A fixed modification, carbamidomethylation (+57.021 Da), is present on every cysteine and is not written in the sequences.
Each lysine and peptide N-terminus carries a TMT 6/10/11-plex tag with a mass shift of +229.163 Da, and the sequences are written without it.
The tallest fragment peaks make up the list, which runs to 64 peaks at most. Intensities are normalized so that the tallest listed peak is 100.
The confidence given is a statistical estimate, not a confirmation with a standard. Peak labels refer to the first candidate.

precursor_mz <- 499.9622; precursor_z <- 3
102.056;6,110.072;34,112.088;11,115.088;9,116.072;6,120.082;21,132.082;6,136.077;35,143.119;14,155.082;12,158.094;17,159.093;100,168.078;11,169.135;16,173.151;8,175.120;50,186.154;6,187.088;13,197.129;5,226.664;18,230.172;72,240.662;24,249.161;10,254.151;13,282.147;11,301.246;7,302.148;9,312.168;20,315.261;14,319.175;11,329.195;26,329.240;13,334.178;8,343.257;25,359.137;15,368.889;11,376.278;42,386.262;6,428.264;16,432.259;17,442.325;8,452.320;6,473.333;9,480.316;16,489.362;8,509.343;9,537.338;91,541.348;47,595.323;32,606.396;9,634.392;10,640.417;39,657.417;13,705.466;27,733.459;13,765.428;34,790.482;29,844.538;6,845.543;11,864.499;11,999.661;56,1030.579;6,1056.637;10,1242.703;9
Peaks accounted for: 537.338 -> b3, 230.172 -> tag ion, 175.120 -> y1, 136.077 -> immonium Y, 110.072 -> immonium H, 765.428 -> y7, 595.323 -> y5, 790.482 -> b6, 705.466 -> a5, 343.257 -> b1, 240.662 -> b2 2+, 158.094 -> y1-NH3, 432.259 -> y4, 480.316 -> b2, 315.261 -> a1, 733.459 -> b5, 254.151 -> int. GPV, 112.088 -> immonium R-NH3, 319.175 -> y3, 864.499 -> y8, 634.392 -> b4, 509.343 -> a3, 606.396 -> a4, 302.148 -> y3-NH3, 334.178 -> int. GIY, 452.320 -> a2
First choice: LHGPVGIYIGSR
Match confidence: 0.99
Elemental formula: C66[13C]4H113N18[15N]O17; Calculated mass: 1496.8666 Da; Explained intensity: 49%; Bond coverage: 10 of 11; Taxon: Cupriavidus necator; Order not fixed by the main ion series: G10-S11

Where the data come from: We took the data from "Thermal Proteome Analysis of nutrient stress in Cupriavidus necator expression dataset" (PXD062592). Derived from Cupriavidus necator H16. Conditions of this sample: strain: H16; material: cells. The proteins underwent trypsin digestion. The data come from Q Exactive. Note that fragments of known charge are reported as if singly charged.